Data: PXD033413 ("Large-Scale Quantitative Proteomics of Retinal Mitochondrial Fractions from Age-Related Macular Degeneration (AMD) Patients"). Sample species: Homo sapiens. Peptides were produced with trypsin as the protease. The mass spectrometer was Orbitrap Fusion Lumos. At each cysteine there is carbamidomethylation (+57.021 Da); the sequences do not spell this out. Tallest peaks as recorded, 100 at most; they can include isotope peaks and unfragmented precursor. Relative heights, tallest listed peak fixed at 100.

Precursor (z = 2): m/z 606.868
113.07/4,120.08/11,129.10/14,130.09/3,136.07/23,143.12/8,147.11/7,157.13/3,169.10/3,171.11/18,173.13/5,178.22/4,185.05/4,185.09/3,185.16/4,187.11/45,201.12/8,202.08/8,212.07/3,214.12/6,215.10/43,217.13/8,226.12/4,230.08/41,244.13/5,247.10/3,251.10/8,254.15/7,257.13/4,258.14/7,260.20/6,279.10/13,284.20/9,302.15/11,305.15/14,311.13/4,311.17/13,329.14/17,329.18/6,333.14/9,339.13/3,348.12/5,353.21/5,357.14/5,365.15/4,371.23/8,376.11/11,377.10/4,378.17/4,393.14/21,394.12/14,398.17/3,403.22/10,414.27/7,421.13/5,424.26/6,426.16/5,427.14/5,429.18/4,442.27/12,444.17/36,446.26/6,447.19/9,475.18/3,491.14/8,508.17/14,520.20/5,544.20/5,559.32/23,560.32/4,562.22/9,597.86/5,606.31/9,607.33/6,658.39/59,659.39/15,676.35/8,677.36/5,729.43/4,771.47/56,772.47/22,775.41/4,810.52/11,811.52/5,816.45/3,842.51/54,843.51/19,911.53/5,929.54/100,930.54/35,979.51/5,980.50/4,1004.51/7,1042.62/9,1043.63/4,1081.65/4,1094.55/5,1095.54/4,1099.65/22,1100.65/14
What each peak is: a2 143.12 | b2 171.11 | internal PS 185.09 | y2-H2O 201.12 | internal GLS 258.14 | b3 284.20 | internal GLSA 329.18 | b4-H2O 353.21 | b4 371.23 | y4 403.22 | a5 414.27 | b5-H2O 424.26 | b5 442.27 | y5 559.32 | y5 13C 560.32 | p-H2O(2+) 597.86 | y6 658.39 | y6 13C 659.39 | y7 771.47 | y7 13C 772.47 | b8 810.52 | b8 13C 811.52 | y8 842.51 | y8 13C 843.51 | y9-H2O 911.53 | y9 929.54 | y9 13C 930.54 | y10 1042.62 | y10 13C 1043.63 | y11 1099.65 | y11 13C 1100.65
Proposed sequence: LGLSAIVRPSSI - near certain
PTMs: none | Elemental formula: C54H97N15O16 | Calculated mass: 1211.7238 Da | Share of listed intensity explained: 48% | Bond coverage: 8 of 11 | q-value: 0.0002 | Protein: Phosphatidate cytidylyltransferase, mitochondrial (TAMM41, Q96BW9) | Position in protein: 291-302 | Order not shown by the fragments: P9-I12